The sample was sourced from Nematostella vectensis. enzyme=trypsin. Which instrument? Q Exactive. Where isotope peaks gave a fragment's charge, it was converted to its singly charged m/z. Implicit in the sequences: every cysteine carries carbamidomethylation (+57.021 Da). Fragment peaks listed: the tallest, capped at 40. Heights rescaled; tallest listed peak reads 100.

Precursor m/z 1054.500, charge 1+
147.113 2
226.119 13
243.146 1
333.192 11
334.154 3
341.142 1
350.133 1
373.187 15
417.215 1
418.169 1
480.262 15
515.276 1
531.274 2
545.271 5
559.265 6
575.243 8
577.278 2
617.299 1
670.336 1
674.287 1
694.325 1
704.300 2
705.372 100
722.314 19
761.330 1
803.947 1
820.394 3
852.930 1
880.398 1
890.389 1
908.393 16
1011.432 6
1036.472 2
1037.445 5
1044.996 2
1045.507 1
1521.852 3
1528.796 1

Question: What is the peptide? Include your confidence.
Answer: FSDPQFWK, probability 99%

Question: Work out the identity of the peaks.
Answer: y1 at 147.11 | internal PQ at 226.12 | y2 at 333.19 | internal FW at 334.15 | b3 at 350.13 | internal PQF at 373.19 | y3 at 480.26 | internal PQFW at 559.27 | b5 at 575.24 | b6-H2O at 704.30 | y5 at 705.37 | b6 at 722.31 | y6 at 820.39 | a7 at 880.40 | b7-H2O at 890.39 | b7 at 908.39

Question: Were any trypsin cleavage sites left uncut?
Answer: Zero missed sites.